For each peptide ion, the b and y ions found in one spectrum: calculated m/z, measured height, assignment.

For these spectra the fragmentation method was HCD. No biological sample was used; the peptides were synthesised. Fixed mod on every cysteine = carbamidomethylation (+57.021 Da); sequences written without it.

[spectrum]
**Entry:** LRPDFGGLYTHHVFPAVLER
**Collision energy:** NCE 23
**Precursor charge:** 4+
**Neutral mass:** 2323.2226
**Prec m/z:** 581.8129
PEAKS
m=175.119;h=59 <y1>
m=258.661;h=18 <y4++>
m=304.162;h=34 <y2>
m=342.706;h=999 <y6++>
m=343.685;h=27 <b6++>
m=372.195;h=25 <b7++>
m=416.240;h=77 <y7++>
m=417.246;h=147 <y3>
m=428.737;h=34 <b8++>
m=465.570;h=21 <b12+++>
m=482.272;h=68 <b4>
m=490.261;h=87 <y12+++>
m=498.593;h=172 <b13+++>
m=510.269;h=24 <b9++>
m=516.314;h=153 <y4>
m=547.616;h=580 <b14+++>
m=587.351;h=143 <y5>
m=602.833;h=56 <y10++>
m=603.646;h=191 <b16+++>
m=614.993;h=29 <y16+++>
m=629.322;h=28 <b11++>
m=636.669;h=26 <b17+++>
m=653.357;h=90 <y11++>
m=684.404;h=563 <y6>
m=697.852;h=241 <b12++>
m=734.888;h=327 <y12++>
m=743.383;h=196 <b7>
m=747.386;h=344 <b13++>
m=791.430;h=62 <y13++>
m=819.941;h=84 <y14++>
m=820.920;h=697 <b14++>
m=831.472;h=59 <y7>
m=848.452;h=61 <y15++>
m=856.468;h=104 <b8>
m=904.965;h=118 <b16++>
m=954.499;h=30 <b17++>

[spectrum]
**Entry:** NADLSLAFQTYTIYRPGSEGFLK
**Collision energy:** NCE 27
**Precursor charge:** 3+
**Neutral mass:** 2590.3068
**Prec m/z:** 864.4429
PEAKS
m=147.113;h=98 <y1>
m=186.087;h=879 <b2>
m=260.197;h=66 <y2>
m=301.114;h=619 <b3>
m=414.198;h=181 <b4>
m=464.287;h=38 <y4>
m=501.230;h=159 <b5>
m=577.304;h=54 <y10++>
m=614.314;h=47 <b6>
m=684.370;h=69 <y12++>
m=685.352;h=65 <b7>
m=765.901;h=113 <y13++>
m=816.425;h=204 <y14++>
m=834.436;h=205 <y8>
m=880.454;h=365 <y15++>
m=953.989;h=850 <y16++>
m=989.507;h=994 <y17++>
m=1046.049;h=559 <y18++>
m=1089.565;h=999 <y19++>
m=1146.107;h=297 <y20++>
m=1153.600;h=78 <y10>
m=1203.621;h=409 <y21++>
m=1266.684;h=86 <y11>
m=1367.732;h=84 <y12>
m=1530.795;h=57 <y13>

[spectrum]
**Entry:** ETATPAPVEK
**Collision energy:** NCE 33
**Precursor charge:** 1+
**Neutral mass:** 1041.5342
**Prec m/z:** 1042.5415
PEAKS
m=147.113;h=10 <y1>
m=231.098;h=19 <b2>
m=276.155;h=158 <y2>
m=302.135;h=43 <b3>
m=375.224;h=45 <y3>
m=403.182;h=76 <b4>
m=472.277;h=999 <y4>
m=500.235;h=15 <b5>
m=543.314;h=69 <y5>
m=571.272;h=40 <b6>
m=640.366;h=654 <y6>
m=741.414;h=79 <y7>
m=812.451;h=36 <y8>